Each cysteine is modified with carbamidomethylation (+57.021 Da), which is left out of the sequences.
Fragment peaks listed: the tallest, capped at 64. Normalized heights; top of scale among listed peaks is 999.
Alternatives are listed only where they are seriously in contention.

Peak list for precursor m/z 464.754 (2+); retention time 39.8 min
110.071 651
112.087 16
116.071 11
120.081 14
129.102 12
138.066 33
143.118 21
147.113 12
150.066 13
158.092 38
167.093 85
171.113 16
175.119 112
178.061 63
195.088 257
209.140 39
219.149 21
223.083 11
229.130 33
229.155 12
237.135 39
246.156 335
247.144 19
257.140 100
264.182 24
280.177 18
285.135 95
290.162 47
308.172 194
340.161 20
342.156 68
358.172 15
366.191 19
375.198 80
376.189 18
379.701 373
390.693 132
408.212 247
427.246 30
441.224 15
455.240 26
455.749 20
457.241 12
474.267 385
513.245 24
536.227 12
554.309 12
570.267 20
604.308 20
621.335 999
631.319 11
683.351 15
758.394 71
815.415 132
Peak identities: 175.119 is y1 +R, 246.156 is y2 +A, 375.198 is y3 +E, 474.267 is y4 +V, 621.335 is y5 +F, 758.394 is y6 +H, 379.701 is y6(2+), 815.415 is y7 +G, 408.212 is y7(2+), 171.113 is b2 +IG, 308.172 is b3 +H, 455.240 is b4 +F, 554.309 is b5 +V, 683.351 is b6 +E, 158.092 is y1-17, 229.130 is y2-17, 358.172 is y3-17, 457.241 is y4-17, 604.308 is y5-17, 290.162 is b3-18, 143.118 is a2, 280.177 is a3, 427.246 is a4, 455.749 is p-18(2+), 167.093 is int(GH-28), 195.088 is int(GH), 219.149 is int(FV-28), 247.144 is int(FV), 257.140 is int(HF-28), 285.135 is int(HF), 342.156 is int(GHF), 376.189 is int(FVE), 441.224 is int(GHFV), 513.245 is int(HFVE), 110.071 is imm H, 112.087 is imm R-17, 120.081 is imm F
Best match: IGHFVEAR (confidence 99%)
PTMs: none | Calculated mass: 927.4926 Da | Backbone bonds with an ion: 7 of 7 | Organism: Dehalobacter restrictus

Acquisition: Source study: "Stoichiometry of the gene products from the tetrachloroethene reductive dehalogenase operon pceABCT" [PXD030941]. The specimen is from Dehalobacter restrictus. Enzyme: trypsin. Which instrument and fragmentation? Orbitrap Exploris 480 and HCD.